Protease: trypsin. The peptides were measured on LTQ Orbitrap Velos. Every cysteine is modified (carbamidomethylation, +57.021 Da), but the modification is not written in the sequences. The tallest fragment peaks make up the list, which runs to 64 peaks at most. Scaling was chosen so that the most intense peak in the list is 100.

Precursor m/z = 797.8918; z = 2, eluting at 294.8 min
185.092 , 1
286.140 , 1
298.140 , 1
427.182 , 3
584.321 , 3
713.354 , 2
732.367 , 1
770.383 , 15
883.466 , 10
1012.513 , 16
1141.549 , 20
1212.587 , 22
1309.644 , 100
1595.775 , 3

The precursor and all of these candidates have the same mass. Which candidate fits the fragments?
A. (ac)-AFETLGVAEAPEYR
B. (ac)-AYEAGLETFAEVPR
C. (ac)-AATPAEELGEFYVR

Choice C ((ac)-AATPAEELGEFYVR). Looking at matched b and y ions, we get 0 for A, 0 for B and 10 for C.

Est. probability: 99%
Ions assigned:
584.321 → y4
713.354 → y5
770.383 → y6
883.466 → y7
1012.513 → y8
1141.549 → y9
1212.587 → y10
1309.644 → y11
185.092 → b2
286.140 → b3
732.367 → y13-H2O^2+
298.140 → internal PAE
427.182 → internal PAEE